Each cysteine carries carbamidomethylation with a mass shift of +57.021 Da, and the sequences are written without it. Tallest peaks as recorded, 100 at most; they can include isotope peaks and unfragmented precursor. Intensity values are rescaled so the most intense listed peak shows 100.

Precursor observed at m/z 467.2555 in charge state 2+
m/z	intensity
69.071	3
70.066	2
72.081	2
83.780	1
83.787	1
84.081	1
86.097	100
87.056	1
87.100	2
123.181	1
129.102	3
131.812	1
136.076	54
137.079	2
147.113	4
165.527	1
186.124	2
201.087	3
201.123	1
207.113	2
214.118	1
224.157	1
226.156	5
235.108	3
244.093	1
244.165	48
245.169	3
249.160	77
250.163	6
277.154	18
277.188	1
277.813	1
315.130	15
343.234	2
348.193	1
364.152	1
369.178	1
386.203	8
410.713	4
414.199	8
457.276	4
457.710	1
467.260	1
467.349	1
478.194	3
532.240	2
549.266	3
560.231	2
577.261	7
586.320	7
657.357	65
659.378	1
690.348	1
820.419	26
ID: IYAENVPK, 99%
Modifications: none
Formula: C43H68N10O13
Bonds covered: 7 of 7
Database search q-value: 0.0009
Order not fixed by the main ion series: none
Fragment annotation: 147.113: y1, 244.165: y2, 343.234: y3, 457.276: y4, 586.320: y5, 657.357: y6, 820.419: y7, 410.713: y7 2+, 277.154: b2, 348.193: b3, 690.348: b6, 129.102: y1-H2O, 226.156: y2-H2O, 249.160: a2, 186.124: int. NV-CO, 201.087: int. AE, 207.113: int. YA-CO, 214.118: int. NV, 235.108: int. YA, 244.093: int. EN, 315.130: int. AEN, 364.152: int. YAE, 414.199: int. AENV, 478.194: int. YAEN, 70.066: Imm-P, 72.081: Imm-V, 84.081: Imm-K-NH3, 86.097: Imm-L/I, 87.056: Imm-N, 136.076: Imm-Y, 87.100: Imm-L/I isotope, 137.079: Imm-Y isotope, 245.169: y2 isotope, 250.163: a2 isotope

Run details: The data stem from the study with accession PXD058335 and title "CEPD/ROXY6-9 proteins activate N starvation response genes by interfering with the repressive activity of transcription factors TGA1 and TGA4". Sample species: Arabidopsis thaliana. Recorded for this sample: strain: Col-0; material: root; treatment: biotin 150 µM, 1 h; extract: streptavidin pull-down of biotinylated proteins. The protease used was trypsin. Mass spectrometer used: Q Exactive HF. Peaks come from MaxQuant's processed lists, in which most multiply charged fragments are given as 1+.